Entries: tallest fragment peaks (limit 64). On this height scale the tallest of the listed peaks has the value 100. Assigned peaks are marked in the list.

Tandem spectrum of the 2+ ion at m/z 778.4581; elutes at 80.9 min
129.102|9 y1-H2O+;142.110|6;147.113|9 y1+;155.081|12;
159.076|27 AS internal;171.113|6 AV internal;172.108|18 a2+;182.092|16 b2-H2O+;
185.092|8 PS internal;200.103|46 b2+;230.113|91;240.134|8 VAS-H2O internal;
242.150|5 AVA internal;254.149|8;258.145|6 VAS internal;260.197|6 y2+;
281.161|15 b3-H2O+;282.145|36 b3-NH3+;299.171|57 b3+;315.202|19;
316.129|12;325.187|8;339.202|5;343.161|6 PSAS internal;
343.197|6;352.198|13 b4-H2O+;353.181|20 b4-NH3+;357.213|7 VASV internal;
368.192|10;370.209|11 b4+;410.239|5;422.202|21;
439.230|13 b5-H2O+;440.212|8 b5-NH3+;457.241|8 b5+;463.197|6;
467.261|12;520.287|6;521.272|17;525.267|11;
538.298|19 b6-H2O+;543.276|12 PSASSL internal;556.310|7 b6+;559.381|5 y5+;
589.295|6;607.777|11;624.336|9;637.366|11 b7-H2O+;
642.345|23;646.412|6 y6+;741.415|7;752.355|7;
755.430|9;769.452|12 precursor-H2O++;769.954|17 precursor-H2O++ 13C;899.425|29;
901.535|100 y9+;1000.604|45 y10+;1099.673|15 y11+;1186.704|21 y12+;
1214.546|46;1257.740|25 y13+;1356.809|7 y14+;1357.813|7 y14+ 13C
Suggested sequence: QAVASVVPSASSLVIK
Probability correct: 99%
Other candidates: none found
Formula: C69H122N18O22; Calculated mass: 1554.8981 Da; Error: +2.3 ppm; Explained intensity: 62%; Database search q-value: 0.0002; From protein: 60s ribosomal protein l12 (A0A0F7SSN8); Residues: 68-83; Stretches of unproven order: Q1-A2, P8-A10, S12-V14

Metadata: The sample is from Phaffia rhodozyma. Sample details: strain: CBS 6938; material: cells; time: 12 h culture; extract: K-ε-GG ubiquitin remnant peptide enrichment. Protease: trypsin. Mass spectrometer: Q Exactive HF-X. Fragmentation method: HCD.